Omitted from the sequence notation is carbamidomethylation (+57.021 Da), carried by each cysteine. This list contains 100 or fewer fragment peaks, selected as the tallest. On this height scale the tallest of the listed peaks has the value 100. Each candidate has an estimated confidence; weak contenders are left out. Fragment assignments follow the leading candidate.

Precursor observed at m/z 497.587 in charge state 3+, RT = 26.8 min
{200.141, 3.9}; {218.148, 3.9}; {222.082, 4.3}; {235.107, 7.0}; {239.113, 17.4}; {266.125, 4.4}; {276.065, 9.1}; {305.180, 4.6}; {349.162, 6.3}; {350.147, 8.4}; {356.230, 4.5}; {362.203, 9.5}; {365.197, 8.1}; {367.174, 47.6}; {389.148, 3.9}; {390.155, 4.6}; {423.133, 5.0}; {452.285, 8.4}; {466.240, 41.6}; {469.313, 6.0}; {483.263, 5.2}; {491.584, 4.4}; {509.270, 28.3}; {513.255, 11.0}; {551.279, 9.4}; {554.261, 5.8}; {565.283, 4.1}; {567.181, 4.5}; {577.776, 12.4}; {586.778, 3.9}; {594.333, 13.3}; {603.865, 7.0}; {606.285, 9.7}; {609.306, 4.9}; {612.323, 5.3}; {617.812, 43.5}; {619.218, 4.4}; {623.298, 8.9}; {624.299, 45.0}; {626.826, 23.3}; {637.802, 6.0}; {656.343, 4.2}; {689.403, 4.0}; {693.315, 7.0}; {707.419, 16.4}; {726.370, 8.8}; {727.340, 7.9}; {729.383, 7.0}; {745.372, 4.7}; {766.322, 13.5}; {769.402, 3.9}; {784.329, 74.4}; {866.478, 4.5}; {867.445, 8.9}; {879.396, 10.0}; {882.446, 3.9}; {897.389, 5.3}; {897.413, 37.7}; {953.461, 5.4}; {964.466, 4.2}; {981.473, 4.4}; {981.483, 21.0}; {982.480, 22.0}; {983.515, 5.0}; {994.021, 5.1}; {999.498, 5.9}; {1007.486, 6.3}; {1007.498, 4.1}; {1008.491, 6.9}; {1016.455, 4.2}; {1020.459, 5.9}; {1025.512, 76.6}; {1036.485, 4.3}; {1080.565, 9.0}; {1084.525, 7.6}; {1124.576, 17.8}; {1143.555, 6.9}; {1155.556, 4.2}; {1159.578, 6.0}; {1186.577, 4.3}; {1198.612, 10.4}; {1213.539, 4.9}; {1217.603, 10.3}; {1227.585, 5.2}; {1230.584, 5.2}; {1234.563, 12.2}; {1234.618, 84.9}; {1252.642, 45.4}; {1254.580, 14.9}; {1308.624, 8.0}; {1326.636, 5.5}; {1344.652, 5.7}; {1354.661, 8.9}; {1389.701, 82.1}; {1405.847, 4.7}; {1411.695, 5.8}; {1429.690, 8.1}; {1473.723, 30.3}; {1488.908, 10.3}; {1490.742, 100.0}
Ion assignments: {"218.148": "y2", "305.180": "y3", "362.203": "y4", "509.270": "y5", "624.299": "y6", "784.329": "y7", "897.413": "y8", "1025.512": "y9", "513.255": "y9++", "1124.576": "y10", "1252.642": "y11", "626.826": "y11++", "1389.701": "y12", "239.113": "b2", "367.174": "b3", "466.240": "b4", "594.333": "b5", "707.419": "b6", "867.445": "b7", "982.480": "b8", "565.283": "b9++", "1186.577": "b10", "1344.652": "b12", "200.141": "y2-H2O", "606.285": "y6-H2O", "766.322": "y7-H2O", "879.396": "y8-H2O", "1007.498": "y9-H2O", "1008.491": "y9-NH3", "1234.618": "y11-H2O", "617.812": "y11-H2O++", "349.162": "b3-H2O", "350.147": "b3-NH3", "689.403": "b6-H2O", "964.466": "b8-H2O", "1326.636": "b12-H2O", "491.584": "parent-H2O+++", "1490.742": "parent", "266.125": "int. HQ", "276.065": "int. CD", "356.230": "int. QVK", "389.148": "int. LCD", "423.133": "int. CDF", "469.313": "int. QVKL"}
Top hit: THQVKLCDFGSAK
Match confidence: tentative, 50%
Alternative assignments: THQVKICDFGSAK, tentative, 50%
Mass alone cannot separate the I and L versions.

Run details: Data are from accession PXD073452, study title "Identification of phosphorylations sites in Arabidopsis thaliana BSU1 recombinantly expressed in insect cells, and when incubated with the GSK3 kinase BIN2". Organism(s): Arabidopsis thaliana. The study maps in vitro phosphorylation sites of the Arabidopsis phosphatase BSU1 (Kelch domain, phosphatase domain and full-length protein) expressed in baculovirus-infected insect cells. The proteins were analysed alone (control) or after incubation with the GSK3 kinase BIN2 expressed in E. coli, with ATP and MgCl2. Protease: chymotrypsin.